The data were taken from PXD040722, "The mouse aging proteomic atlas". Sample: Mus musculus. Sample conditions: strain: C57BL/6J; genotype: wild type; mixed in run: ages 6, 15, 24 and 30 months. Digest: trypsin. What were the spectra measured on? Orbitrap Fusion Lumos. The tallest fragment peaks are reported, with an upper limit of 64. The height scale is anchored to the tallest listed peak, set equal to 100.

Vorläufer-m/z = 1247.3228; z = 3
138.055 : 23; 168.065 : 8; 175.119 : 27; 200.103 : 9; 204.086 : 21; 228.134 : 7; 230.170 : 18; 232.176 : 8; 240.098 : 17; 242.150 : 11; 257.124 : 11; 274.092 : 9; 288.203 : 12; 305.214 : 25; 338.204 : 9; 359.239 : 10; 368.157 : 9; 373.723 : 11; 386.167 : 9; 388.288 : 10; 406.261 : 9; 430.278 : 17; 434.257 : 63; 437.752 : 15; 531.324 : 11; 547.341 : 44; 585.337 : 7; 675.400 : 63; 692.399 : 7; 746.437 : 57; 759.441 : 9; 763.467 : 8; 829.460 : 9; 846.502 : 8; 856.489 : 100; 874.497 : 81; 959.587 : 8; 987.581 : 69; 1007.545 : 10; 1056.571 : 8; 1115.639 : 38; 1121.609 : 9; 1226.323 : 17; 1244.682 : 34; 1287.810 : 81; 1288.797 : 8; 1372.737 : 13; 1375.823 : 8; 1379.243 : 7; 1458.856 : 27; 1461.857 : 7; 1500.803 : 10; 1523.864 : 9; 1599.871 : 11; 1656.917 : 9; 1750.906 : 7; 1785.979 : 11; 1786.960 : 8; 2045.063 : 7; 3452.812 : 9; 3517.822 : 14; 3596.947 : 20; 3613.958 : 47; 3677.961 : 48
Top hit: [TMTpro]-ELQAQLQEQQVQVEM[Oxidation]DM[Oxidation]SK[TMTpro]PDLTAALR
Match probability: 0.99
PTMs: a TMTpro tag on the N-terminus, oxidation on M15, oxidation on M17 and a TMTpro tag on K19; Chemical formula: C146[13C]14H269N39[15N]4O54S2; Calculated monoisotopic mass: 3738.9418 Da; Error: +1.3 ppm; Matched intensity: 62%; Bond coverage: 20 of 26; Species: Mus musculus; Order not fixed by the main ion series: Q12-M17, D21-L22
Fragment assignments: 856.489 y8+; 874.497 b5+; 987.581 b6+; 675.400 b3+; 434.257 b1+; 746.437 b4+; 547.341 b2+; 1115.639 b7+; 1244.682 b8+; 1458.856 y11-CH4SO+; 175.119 y1+; 305.214 whole tag; 430.278 y4+; 1372.737 b9+; 288.203 y2+; 531.324 y5+; 242.150 LQ internal; 1599.871 b11+; 257.124 QQ internal; 1500.803 b10+; 359.239 y3+; 386.167 QEQ internal; 759.441 y7+; 200.103 QA internal; 406.261 a1+; 368.157 QEQ-H2O internal; 846.502 a5+; 1288.797 y9+; 1375.823 y10+; 959.587 a6+; 228.134 QV internal